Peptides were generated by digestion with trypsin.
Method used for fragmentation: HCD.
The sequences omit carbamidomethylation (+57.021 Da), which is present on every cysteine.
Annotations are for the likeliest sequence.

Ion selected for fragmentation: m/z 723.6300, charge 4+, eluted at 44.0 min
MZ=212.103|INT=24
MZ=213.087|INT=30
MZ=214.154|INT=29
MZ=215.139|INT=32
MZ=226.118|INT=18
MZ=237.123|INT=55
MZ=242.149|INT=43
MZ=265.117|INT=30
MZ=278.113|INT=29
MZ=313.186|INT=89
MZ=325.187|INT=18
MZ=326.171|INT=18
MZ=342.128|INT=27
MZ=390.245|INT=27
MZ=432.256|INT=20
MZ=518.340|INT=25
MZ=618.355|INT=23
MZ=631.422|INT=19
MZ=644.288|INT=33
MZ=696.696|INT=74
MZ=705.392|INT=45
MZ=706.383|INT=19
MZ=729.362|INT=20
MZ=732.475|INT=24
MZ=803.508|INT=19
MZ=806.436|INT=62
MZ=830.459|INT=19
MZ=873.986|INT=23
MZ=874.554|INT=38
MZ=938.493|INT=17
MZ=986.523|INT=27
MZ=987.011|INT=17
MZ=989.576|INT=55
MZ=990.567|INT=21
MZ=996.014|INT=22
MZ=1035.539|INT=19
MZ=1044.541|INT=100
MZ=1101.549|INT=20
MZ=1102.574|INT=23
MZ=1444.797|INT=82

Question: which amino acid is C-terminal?
Lysine (K).

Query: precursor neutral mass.
M = (m/z − 1.00728) × 4 = 2890.491 Da.

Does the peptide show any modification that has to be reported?
No, there is none to report.

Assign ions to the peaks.
390.245  y3
518.340  y4
631.422  y5
732.475  y6
803.508  y7
874.554  y8
989.576  y9
1444.797  y13
830.459  y15²⁺
873.986  y16²⁺
938.493  y17²⁺
996.014  y18²⁺
1044.541  y19²⁺
696.696  y19³⁺
1101.549  y20²⁺
313.186  b3
987.011  y18-H2O²⁺
1035.539  y19-H2O²⁺
212.103  int. NP
213.087  int. PD
214.154  int. IQ-CO
215.139  int. LT
237.123  int. TY-CO
242.149  int. IQ
265.117  int. TY
278.113  int. YN
342.128  int. PDE
644.288  int. PDESSK

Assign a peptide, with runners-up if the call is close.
{"AIQLTYNPDESSKPNMIDAATLKSRK": "99%"}

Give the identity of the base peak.
The peak at m/z 1044.541 is y19²⁺: the last 19 residues (PDESSKPNMIDAATLKSRK), charge 2+.

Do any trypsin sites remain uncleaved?
Uncut after K23 and R25; total 2.